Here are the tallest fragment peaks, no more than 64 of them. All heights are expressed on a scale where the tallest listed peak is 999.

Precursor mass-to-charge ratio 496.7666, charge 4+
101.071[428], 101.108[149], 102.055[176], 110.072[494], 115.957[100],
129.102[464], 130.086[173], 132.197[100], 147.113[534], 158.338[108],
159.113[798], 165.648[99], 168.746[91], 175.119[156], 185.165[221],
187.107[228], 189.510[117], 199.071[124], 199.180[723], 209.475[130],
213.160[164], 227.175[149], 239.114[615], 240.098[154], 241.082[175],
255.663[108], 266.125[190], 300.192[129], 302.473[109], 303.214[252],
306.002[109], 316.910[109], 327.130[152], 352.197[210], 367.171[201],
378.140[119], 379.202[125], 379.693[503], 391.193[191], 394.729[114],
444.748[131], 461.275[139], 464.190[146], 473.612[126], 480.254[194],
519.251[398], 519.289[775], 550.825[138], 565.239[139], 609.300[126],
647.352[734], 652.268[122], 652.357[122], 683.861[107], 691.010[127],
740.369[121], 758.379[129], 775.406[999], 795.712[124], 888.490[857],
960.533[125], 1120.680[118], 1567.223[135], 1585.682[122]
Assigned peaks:
147.113  y1
303.214  y2
519.289  y4
647.352  y5
775.406  y6
888.490  y7
444.748  y7^2
550.825  y9^2
352.197  b3
480.254  b4
609.300  b5
129.102  y1-H2O
130.086  y1-NH3
758.379  y6-NH3
379.202  y6-H2O^2
379.693  y6-NH3^2
159.113  int. SV-CO
185.165  int. VL-CO
187.107  int. SV
199.180  int. LL-CO
213.160  int. VL
227.175  int. LL
239.114  int. TH
266.125  int. HQ
300.192  int. SVL
367.171  int. THQ
101.071  imm. Q
101.108  imm. K
102.055  imm. E
110.072  imm. H
Suggested sequence: ITHQESTSVLLQQSERK [99%]
Formula: C83H142N26O30
Theoretical neutral mass: 1983.0385 Da
Backbone bonds with an ion: 10 of 16
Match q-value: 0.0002
Precursor neutral mass: 1983.037 Da
Stretches of unproven order: I1-H3, S6-S8, V9-L10, S14-E15

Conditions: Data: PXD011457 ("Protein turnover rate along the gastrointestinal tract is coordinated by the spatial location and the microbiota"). The biological source of the sample is Mus musculus. Sample details: treatment: germ-free. Proteolytic enzyme: trypsin. MS/MS fragmentation: HCD.